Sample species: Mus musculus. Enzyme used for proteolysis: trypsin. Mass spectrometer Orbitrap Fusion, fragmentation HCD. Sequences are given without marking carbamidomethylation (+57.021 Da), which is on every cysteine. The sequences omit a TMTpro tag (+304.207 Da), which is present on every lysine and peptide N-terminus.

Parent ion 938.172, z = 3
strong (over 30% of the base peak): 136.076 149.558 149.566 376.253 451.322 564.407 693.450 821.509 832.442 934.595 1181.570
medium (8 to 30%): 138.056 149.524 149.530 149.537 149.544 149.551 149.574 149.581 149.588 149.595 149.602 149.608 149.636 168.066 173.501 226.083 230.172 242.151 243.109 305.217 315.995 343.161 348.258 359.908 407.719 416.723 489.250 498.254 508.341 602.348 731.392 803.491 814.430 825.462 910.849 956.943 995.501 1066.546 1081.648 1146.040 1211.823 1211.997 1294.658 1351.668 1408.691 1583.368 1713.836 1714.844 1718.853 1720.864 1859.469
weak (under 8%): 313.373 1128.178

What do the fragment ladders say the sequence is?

The precursor sits at m/z 938.172 with charge 3+, so the neutral mass is 2811.494 Da.

Stepping through the y ions from the C-terminus, beginning from water plus a proton (19.018):
y1 451.322: +432.304 = K(+304.21)
y2 564.407: +113.085 = L/I
y3 693.450: +129.043 = E
y4 821.509: +128.059 = Q
y5 934.595: +113.086 = L/I
Gap between the last y ion and the whole peptide (MH+): 1877.91 = an unassigned stretch

b ladder as read from the N-terminus, with a proton (1.007) as the base:
b1 376.253: +375.246 = A with the terminal +304.21
b3 602.348: +226.095 = perhaps E + P (order unknown)
b4 731.392: +129.044 = E
b5 832.442: +101.050 = T
b6 995.501: +163.059 = Y
b7 1066.546: +71.045 = A
b8 1181.570: +115.024 = D
b9 1294.658: +113.088 = L/I
b10 1351.668: +57.010 = G
b11 1408.691: +57.023 = G

Given the precursor mass, the b ion at 1408.691 and the y ion at 934.595 break bonds that are 470.22 apart: an unassigned stretch

These singly charged ions give only part of the sequence: A<226.095>ETYADLGG<470.22>LQELK. Leu and Ile weigh the same, so both are written L.

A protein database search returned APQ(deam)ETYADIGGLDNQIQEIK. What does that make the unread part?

- PQ(deam): calculated 226.095, observed 226.095
- LDNQ: calculated 470.213, observed 470.22
Its calculated mass is 2811.479 Da, and the precursor gives 2811.494.

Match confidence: probable, 95%
Interpreted peaks: 451.322 (y1+), 564.407 (y2+), 693.450 (y3+), 821.509 (y4+), 934.595 (y5+), 376.253 (b1+), 602.348 (b3+), 731.392 (b4+), 832.442 (b5+), 995.501 (b6+), 1066.546 (b7+), 1181.570 (b8+), 1294.658 (b9+), 1351.668 (b10+), 1408.691 (b11+), 803.491 (y4-H2O+), 814.430 (b5-H2O+), 348.258 (a1+), 242.151 (int(QI)), 243.109 (int(NQ)), 343.161 (int(LDN)), 136.076 (immonium Y), 305.217 (intact tag)